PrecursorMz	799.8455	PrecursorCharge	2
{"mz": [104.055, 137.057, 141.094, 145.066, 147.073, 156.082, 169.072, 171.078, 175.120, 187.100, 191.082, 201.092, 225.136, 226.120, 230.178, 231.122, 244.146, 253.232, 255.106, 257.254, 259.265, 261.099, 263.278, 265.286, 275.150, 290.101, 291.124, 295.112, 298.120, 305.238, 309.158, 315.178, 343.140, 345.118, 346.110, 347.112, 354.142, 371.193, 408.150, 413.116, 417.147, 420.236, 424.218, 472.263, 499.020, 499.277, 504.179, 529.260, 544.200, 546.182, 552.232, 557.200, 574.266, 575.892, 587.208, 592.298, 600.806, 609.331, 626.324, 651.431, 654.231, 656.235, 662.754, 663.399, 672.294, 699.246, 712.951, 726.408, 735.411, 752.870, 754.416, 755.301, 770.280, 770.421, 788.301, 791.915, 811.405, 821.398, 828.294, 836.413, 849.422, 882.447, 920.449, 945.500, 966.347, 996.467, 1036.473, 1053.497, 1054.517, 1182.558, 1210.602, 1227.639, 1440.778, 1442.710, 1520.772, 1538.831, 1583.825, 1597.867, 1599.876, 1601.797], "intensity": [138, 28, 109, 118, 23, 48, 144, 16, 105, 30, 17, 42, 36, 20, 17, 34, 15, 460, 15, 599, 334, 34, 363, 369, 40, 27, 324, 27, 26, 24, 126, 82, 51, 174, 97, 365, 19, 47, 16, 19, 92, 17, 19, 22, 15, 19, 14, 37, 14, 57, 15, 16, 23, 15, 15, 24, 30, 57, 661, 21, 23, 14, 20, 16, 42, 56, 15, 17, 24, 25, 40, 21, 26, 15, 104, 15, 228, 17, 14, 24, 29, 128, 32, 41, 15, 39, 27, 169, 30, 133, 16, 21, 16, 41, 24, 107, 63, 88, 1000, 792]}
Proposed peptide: [+42.0106]-MDGAEGNAGQPGPAER
Posterior probability: 0.99
Elemental formula: C63H99N21O26S; Mass error: -1.6 ppm; Explained intensity: 22%; Order not shown by the fragments: M1-G3, G9-Q10, P11-E15
Assignments:
y1+	175.12
y6+	626.32
y8+	811.41
y9+	882.45
y10+	996.47
y11+	1053.50
y12+	1182.56
b3+	346.11
b4+	417.15
b5+	546.18
b8+	788.30
y11-NH3+	1036.47
b7-H2O+	699.25
b8-H2O+	770.28
b9-NH3+	828.29
int. GPA	226.12
immonium M	104.06

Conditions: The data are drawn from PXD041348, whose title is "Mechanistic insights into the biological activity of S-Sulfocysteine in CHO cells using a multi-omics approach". Source species: Cricetulus griseus. Experimental condition: run type: fraction series; strain: CHO-K1 GS; material: cells; extract: tryptic peptides, high pH reversed-phase fraction; fraction: fraction 1. Digestion was done with trypsin. Instrument: timsTOF Pro.